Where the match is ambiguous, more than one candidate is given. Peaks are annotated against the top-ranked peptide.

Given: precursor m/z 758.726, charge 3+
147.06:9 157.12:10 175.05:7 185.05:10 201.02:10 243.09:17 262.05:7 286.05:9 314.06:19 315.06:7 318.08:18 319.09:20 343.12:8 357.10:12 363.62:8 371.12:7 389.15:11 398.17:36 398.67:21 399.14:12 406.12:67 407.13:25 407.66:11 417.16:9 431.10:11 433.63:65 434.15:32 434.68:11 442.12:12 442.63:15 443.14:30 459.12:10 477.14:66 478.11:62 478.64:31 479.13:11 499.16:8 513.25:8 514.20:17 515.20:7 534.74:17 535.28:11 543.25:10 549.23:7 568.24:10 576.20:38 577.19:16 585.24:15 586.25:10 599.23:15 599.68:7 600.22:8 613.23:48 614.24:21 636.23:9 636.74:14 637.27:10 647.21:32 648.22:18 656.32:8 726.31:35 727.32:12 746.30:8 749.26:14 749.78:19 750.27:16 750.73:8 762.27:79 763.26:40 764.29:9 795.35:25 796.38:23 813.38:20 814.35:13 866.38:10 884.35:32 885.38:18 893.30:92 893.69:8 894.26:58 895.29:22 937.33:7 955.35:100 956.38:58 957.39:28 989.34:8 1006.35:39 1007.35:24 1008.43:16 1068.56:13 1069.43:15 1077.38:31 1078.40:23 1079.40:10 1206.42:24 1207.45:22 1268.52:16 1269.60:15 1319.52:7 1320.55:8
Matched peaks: y1 147.06, y2 262.05, y3 319.09, b7++ 363.62, y4 406.12, b9++ 442.63, b4 443.14, y5-H2O 459.12, y5 477.14, b10++ 478.64, b5 514.20, b5 iso1 515.20, b11++ 534.74, y6 576.20, y6 iso1 577.19, a6 585.24, b12++ 599.23, b6 613.23, b6 iso1 614.24, y7 647.21, b7 726.31, b7 iso1 727.32, y8 762.27, y8 iso1 763.26, b8-H2O 795.35, b8 813.38, b9-H2O 866.38, b9 884.35, b9 iso1 885.38, y9 893.30, b10-H2O 937.33, b10 955.35, b10 iso1 956.38, y10-NH3 989.34, y10 1006.35, y10 iso1 1007.35, b11 1068.56, y11 1077.38, y11 iso1 1078.40, y12 1206.42, y12 iso1 1207.45, b13 1268.52, b13 iso1 1269.60, y13 1319.52
Potential peptides:
1. KQADAVLSAALEAIMDAVASGDK | very high
Chemical formula: C96H164N26O35S
Share of listed intensity explained: 59%
Backbone bonds with an ion: 19 of 22
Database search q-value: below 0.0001
Source protein: Bacterial nucleoid protein Hbs (Tery_1610, Q115D5)
Position in protein: 19-41

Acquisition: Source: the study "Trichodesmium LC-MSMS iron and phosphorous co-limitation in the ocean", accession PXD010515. Organism(s): Trichodesmium erythraeum IMS101. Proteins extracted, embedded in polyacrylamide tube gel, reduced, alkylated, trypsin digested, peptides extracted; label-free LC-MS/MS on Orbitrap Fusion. The protease used was trypsin. The data come from Orbitrap Fusion. Fragment tolerance: 0.5 m/z.